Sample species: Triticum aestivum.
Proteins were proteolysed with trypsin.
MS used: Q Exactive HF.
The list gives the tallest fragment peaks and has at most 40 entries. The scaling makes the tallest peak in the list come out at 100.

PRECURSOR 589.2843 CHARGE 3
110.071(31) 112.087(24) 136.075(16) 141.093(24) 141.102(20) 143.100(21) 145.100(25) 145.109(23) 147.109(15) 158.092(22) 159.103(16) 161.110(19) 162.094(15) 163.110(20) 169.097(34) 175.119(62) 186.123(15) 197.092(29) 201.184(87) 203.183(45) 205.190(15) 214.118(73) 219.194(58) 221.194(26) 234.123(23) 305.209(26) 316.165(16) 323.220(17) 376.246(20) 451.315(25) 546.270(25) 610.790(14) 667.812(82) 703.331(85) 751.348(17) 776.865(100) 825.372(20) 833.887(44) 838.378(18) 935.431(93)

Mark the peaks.
112.087: imm. R-NH3, 158.092: y1-NH3, 175.119: y1, 186.123: a2, 197.092: b2-NH3, 214.118: b2, 546.270: b5, 610.790: y13 2+, 667.812: y14 2+, 703.331: y15 2+, 751.348: y9, 776.865: y16 2+, 825.372: y17-NH3 2+, 833.887: y17 2+, 838.378: y10, 935.431: y11

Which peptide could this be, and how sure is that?
VNFANERPSGGGGGGFSR
How sure: confident, 99%

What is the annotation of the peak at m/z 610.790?
That peak, m/z 610.790, is y13 2+: the last 13 residues (ERPSGGGGGGFSR), charge 2+.

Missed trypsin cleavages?
It has none.

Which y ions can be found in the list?
y1, y9, y10, y11, y13, y14, y15, y16 and y17.